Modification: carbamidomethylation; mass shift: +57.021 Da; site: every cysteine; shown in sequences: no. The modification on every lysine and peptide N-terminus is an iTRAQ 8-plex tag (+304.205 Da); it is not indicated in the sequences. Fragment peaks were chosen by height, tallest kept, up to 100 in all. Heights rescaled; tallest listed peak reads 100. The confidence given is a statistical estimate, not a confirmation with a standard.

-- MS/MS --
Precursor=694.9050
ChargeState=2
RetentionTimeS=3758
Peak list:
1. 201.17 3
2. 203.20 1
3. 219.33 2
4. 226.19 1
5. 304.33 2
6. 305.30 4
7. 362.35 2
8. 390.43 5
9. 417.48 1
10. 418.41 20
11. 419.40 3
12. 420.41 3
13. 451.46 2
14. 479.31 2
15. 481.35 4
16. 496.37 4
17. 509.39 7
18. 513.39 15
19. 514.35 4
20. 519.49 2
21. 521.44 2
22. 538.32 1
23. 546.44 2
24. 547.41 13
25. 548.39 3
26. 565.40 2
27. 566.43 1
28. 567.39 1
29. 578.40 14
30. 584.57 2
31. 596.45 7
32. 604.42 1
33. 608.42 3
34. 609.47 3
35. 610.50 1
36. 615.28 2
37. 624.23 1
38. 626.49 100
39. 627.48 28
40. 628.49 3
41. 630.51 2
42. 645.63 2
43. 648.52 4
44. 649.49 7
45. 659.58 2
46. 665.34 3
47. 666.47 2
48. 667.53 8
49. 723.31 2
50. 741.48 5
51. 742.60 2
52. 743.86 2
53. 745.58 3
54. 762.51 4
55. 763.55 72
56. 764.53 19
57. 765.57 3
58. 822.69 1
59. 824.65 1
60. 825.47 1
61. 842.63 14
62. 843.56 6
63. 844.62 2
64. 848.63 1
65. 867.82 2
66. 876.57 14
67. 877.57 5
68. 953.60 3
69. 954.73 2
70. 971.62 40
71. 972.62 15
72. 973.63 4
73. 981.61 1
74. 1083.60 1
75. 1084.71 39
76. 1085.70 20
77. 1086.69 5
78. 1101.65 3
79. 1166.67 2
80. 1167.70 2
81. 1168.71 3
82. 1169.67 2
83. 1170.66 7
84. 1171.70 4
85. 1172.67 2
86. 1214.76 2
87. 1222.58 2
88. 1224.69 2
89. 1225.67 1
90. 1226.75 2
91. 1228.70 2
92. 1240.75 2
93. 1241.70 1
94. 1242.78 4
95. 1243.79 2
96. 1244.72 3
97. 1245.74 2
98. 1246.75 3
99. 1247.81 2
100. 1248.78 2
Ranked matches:
1. IETDLPQIR: 0.99
Modified residues: only the fixed ones
Elemental formula: C54[13C]7H105N16[15N]O19
Mass error: -1.7 ppm
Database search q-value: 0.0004
From protein: Sister chromatid cohesion protein PDS5 homolog A (Pds5a, A4L9P7)
Location: 708-716
Neutral mass: 1387.795 Da
Order not shown by the fragments: I8-R9
Annotation: y4 at 513.39; y5 at 626.49; y6 at 741.48; y7 at 842.63; y8 at 971.62; b1 at 418.41; b2 at 547.41; b3 at 648.52; b4 at 763.55; b5 at 876.57; b6 at 973.63; b7 at 1101.65; y4-NH3 at 496.37; y5-H2O at 608.42; y5-NH3 at 609.47; y8-H2O at 953.60; b3-H2O at 630.51; b4-H2O at 745.58; b7-NH3 at 1084.71; a1 at 390.43; b1 13C at 419.40; y4 13C at 514.35; b2 13C at 548.39; y5-NH3 13C at 610.50; y5 13C at 627.48; y6 13C at 742.60; b4 13C at 764.53; y7 13C at 843.56; b5 13C at 877.57; y8-H2O 13C at 954.73; y8 13C at 972.62; b7-NH3 13C at 1085.70

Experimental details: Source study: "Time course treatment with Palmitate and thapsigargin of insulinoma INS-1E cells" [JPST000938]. Source species: Rattus rattus. Sample conditions: material: INS-1E insulinoma cells; strain: INS-1E. Protein cleavage by trypsin. The mass spectrometer used was LTQ Orbitrap Velos, with CID as the fragmentation method. Fragment m/z values are accurate only to about 0.5.